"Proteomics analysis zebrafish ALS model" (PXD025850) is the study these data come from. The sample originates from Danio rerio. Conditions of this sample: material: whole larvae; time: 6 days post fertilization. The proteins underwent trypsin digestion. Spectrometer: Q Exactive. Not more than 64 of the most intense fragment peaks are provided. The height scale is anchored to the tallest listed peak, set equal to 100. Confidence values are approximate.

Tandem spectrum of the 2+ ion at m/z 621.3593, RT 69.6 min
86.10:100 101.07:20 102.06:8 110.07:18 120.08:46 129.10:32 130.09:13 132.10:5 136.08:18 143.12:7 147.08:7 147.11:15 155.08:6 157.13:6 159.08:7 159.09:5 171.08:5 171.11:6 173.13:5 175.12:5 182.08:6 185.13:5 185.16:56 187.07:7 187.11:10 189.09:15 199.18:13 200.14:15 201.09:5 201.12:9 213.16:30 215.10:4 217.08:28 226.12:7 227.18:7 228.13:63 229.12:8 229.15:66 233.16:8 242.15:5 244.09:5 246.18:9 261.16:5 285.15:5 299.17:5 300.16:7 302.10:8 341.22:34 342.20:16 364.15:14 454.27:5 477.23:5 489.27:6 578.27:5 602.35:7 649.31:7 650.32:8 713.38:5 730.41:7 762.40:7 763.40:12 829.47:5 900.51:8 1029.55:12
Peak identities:
| m/z | ion |
|---|---|
| 147.11 | y1 +K |
| 246.18 | y2 +V |
| 489.27 | y4 +QD |
| 602.35 | y5 +I |
| 730.41 | y6 +Q |
| 829.47 | y7 +V |
| 900.51 | y8 +A |
| 1029.55 | y9 +E |
| 213.16 | b2 +LV |
| 342.20 | b3 +E |
| 129.10 | y1-H2O |
| 130.09 | y1-NH3 |
| 229.15 | y2-NH3 |
| 713.38 | y6-NH3 |
| 185.16 | a2 |
| 299.17 | AVQ internal |
| 300.16 | VEA internal |
| 341.22 | VQI internal |
| 86.10 | immonium L/I |
| 101.07 | immonium Q |
| 102.06 | immonium E |
Plausible peptides: {"LVEAVQIQDVK": "99%"}
Modified residues: none; Formula: C55H96N14O18; Calculated mass: 1240.7027 Da; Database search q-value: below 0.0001; Protein's organism: Danio rerio; Neutral mass: 1240.704 Da